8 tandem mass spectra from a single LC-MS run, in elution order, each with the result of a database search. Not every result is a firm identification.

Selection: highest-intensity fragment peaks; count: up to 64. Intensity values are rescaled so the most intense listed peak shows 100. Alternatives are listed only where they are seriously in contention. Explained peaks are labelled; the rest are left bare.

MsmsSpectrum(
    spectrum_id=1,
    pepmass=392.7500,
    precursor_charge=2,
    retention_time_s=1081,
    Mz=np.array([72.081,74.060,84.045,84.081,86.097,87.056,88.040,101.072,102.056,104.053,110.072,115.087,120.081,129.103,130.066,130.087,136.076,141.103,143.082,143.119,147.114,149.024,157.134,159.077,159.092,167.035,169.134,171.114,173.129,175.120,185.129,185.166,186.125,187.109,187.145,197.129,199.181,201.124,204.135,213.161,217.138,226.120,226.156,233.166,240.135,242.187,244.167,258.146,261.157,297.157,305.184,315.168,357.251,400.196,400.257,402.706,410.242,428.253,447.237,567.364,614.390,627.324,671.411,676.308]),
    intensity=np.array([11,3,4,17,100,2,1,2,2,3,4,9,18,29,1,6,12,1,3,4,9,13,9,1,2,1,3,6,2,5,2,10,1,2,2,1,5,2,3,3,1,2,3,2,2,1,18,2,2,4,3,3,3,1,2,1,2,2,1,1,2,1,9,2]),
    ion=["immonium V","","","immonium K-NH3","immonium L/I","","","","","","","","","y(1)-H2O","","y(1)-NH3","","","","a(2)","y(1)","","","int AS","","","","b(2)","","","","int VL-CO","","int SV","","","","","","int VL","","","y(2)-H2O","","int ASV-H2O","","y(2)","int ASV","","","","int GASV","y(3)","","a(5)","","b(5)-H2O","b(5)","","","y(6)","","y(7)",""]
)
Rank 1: IGASVLPK
Confidence in the match: likely
Also possible: LGSGILPK - unlikely

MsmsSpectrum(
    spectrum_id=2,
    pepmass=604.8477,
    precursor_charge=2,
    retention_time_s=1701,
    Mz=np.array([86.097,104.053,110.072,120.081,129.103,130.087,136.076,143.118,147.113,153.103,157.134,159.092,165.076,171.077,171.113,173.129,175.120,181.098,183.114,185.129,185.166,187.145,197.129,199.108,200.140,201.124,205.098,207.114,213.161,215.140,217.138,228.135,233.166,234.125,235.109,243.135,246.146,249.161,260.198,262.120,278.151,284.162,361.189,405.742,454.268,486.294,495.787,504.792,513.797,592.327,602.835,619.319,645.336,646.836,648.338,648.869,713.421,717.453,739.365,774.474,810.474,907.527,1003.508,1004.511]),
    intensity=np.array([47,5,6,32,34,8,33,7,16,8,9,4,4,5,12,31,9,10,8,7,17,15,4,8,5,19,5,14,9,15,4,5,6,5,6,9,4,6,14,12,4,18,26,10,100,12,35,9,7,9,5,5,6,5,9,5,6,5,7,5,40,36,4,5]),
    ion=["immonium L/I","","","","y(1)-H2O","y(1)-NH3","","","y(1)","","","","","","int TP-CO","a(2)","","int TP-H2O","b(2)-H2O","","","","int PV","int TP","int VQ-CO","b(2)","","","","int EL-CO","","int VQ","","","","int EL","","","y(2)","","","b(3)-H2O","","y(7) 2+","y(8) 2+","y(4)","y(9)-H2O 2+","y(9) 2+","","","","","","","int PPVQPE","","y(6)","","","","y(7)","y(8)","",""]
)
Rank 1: LSTPPVQPELK
Confidence in the match: confident

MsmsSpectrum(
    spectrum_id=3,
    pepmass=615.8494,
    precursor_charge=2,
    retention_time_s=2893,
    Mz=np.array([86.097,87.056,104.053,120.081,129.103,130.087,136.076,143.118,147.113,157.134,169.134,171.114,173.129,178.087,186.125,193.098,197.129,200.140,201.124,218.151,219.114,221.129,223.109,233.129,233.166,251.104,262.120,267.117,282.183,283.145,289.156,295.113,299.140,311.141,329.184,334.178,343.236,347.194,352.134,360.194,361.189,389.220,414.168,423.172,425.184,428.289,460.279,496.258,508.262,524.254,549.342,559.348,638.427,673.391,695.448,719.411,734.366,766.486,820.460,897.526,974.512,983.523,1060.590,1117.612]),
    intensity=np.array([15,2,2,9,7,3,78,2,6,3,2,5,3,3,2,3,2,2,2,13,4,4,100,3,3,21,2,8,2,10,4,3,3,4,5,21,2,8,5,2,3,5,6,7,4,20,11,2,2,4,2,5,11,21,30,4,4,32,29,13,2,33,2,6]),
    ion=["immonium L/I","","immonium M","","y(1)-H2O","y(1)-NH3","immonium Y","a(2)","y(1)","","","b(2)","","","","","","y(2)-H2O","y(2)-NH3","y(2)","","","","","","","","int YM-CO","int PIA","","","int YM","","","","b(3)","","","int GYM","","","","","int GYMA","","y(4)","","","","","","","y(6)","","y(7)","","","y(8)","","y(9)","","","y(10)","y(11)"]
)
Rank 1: IGYMAGPLPIAK
Confidence in the match: confident

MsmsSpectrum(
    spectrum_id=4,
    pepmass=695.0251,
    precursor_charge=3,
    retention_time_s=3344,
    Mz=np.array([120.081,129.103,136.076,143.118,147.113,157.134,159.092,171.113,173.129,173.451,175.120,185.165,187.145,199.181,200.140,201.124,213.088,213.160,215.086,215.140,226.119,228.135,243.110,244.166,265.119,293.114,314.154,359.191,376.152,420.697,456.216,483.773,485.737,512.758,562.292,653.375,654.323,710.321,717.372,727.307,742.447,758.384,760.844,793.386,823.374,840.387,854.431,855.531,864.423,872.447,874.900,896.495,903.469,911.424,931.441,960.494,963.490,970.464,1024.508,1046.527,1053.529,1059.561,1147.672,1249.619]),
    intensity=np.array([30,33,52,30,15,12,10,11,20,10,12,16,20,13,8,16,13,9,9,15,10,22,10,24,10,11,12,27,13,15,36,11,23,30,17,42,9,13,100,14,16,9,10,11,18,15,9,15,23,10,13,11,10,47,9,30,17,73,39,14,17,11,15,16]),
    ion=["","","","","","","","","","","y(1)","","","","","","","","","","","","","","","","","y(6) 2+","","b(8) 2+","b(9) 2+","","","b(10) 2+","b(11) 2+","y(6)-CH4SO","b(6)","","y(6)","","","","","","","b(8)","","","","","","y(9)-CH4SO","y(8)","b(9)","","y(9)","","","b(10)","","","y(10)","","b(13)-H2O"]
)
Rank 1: HTTTNVADALVGSVPGLQM[+15.9949]R
Confidence in the match: probable

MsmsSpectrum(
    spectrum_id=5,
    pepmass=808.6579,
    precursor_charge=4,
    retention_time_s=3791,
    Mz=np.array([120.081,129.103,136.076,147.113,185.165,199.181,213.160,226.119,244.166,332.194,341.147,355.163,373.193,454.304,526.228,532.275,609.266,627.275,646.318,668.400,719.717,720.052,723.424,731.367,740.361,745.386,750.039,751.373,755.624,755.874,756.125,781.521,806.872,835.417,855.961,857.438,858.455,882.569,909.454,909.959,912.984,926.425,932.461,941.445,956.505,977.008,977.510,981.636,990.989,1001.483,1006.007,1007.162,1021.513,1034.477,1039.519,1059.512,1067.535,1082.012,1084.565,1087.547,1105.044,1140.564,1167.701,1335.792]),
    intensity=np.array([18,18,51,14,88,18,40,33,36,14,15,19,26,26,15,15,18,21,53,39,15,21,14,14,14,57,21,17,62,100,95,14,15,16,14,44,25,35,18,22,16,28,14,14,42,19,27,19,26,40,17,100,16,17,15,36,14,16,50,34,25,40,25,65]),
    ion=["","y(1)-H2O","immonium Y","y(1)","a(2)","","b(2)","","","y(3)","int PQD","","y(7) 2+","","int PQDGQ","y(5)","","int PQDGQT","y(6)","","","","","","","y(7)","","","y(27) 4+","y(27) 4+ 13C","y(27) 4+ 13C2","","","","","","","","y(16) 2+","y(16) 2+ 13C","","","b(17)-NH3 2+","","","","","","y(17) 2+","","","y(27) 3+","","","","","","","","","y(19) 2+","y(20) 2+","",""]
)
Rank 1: IVPQDGQTIADLYSEHIKDSYIVNAEGQK
Confidence in the match: probable

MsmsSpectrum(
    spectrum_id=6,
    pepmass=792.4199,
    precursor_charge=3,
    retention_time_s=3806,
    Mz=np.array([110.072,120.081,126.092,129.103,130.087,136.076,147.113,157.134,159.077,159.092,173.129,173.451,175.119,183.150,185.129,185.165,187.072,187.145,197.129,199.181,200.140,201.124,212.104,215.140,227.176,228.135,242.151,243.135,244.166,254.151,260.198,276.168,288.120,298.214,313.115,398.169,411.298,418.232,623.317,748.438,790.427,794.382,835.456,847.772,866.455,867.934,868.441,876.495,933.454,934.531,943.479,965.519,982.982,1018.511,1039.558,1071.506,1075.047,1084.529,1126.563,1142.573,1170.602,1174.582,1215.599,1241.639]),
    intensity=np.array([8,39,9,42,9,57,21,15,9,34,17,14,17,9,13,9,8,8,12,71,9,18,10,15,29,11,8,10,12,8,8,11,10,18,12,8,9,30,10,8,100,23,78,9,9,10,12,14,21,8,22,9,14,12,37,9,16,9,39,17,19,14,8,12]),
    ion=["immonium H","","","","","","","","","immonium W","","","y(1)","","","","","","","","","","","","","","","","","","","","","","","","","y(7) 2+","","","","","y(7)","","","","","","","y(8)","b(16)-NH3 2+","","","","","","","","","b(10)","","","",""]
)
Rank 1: KNNLTVDEIDWLVPHQANLR
Confidence in the match: possible

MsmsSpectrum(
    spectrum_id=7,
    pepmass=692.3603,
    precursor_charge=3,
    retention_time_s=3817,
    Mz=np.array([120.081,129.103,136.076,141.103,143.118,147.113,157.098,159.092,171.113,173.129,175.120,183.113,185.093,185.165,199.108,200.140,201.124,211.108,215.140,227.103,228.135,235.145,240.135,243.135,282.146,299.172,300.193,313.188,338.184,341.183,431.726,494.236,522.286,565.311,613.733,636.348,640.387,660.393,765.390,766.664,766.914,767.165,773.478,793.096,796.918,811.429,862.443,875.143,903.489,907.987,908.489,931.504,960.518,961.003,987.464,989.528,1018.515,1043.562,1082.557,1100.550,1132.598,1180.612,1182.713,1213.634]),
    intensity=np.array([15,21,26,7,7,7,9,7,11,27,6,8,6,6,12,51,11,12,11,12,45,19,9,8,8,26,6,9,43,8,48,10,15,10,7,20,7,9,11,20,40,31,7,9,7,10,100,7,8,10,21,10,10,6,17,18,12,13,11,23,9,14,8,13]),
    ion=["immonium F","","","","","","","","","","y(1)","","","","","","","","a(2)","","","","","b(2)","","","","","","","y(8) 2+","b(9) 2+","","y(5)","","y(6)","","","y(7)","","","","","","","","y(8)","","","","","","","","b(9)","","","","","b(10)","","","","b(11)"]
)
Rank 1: LEKGETVDDLLPEAFATAR
Confidence in the match: probable

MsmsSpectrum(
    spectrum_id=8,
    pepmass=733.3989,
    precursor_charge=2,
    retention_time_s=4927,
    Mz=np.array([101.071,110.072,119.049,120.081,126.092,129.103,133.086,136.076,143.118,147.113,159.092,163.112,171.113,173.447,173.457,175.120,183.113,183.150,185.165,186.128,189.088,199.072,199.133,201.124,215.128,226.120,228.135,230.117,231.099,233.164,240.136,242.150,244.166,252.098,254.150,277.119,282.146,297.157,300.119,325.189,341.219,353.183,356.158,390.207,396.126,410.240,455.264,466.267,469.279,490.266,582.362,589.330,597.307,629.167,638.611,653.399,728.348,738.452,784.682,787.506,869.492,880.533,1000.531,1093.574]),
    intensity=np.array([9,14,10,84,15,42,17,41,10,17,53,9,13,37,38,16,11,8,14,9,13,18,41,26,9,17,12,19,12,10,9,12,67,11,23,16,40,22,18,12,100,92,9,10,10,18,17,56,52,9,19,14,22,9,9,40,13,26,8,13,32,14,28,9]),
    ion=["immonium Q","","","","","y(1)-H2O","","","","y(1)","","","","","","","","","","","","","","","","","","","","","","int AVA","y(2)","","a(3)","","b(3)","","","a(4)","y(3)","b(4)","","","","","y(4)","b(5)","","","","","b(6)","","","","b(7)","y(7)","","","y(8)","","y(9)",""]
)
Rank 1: [-17.0265]-QAVALMMAVLNPPK
Confidence in the match: confident

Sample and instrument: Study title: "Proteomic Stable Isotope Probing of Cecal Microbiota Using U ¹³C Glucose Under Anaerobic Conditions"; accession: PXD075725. Proteomic stable isotope probing was used to identify active members of mouse cecal microbiota that assimilate carbon from glucose. Cecal microbiota were incubated anaerobically in deoxygenated M9 medium with 100% U-13C glucose, and proteins were analysed by metaproteomics to measure 13C incorporation. Proteins extracted from anaerobic cultures, FASP trypsin digestion (30 kDa filters), desalted; 1 µg peptides on XSelect CSH C18 nanoLC, 90 min gradient, Orbitrap Fusion DDA, HCD MS2 at 30,000 resolution, 5 m/z isolation window. Sample details: organism: mouse cecal microbiota; treatment: 100% U-13C glucose labelling; medium: deoxygenated M9 medium with 0.3 g/L sodium thioglycolate; setting: anaerobic incubation. Proteins were subjected to digestion with trypsin. The instrument was Orbitrap Fusion Lumos, and the fragmentation method was HCD.